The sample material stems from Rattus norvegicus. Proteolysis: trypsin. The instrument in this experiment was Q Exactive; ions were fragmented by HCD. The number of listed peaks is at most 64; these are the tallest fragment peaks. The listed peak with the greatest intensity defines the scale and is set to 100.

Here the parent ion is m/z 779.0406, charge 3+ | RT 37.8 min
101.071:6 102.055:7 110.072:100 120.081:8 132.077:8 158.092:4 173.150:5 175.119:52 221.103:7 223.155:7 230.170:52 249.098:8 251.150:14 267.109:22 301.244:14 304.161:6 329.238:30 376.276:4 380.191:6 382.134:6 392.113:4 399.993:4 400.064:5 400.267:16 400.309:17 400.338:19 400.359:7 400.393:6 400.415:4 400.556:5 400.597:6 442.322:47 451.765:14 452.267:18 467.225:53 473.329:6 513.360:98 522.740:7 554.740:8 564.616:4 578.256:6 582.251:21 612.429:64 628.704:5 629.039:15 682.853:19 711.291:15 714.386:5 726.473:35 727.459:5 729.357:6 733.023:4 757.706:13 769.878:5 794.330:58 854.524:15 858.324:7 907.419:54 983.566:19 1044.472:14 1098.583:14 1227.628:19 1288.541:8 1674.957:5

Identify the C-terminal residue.
That is arginine (R).

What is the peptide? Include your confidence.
{"(+229.16)-VLAVNQEN(+0.98)EHLM(+15.99)EDYER": "very high"}

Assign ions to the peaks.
{"Imm-Q": 101.07, "Imm-E": 102.06, "Imm-H": 110.07, "y1-NH3+": 158.09, "y1+": 175.12, "int. HL-CO": 223.16, "tag ion": 230.17, "int. EH-H2O": 249.10, "int. HL": 251.15, "int. EH": 267.11, "a1+": 301.24, "y2+": 304.16, "b1+": 329.24, "int. EHL": 380.19, "int. N(+0.98)EH": 382.13, "int. M(+15.99)ED": 392.11, "b2+": 442.32, "y3+": 467.23, "b3+": 513.36, "y8-CH4SO++": 522.74, "y8++": 554.74, "y4+": 582.25, "b4+": 612.43, "b10++": 682.85, "y5+": 711.29, "b5+": 726.47, "precursor-CH4SO+++": 757.71, "y6-CH4SO+": 794.33, "b6+": 854.52, "y6+": 858.32, "y7-CH4SO+": 907.42, "b7+": 983.57, "y8-CH4SO+": 1044.47, "b9+": 1227.63, "y10-CH4SO+": 1288.54}

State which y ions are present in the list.
y1, y2, y3, y4, y5, y6 and y8.

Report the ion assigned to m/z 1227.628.
m/z 1227.628 is labelled b9+, which refers to the first 9 residues (VLAVNQENE), charge 1+.

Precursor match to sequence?
Since the calculated m/z is 779.0406, the error works out to 0.0 ppm.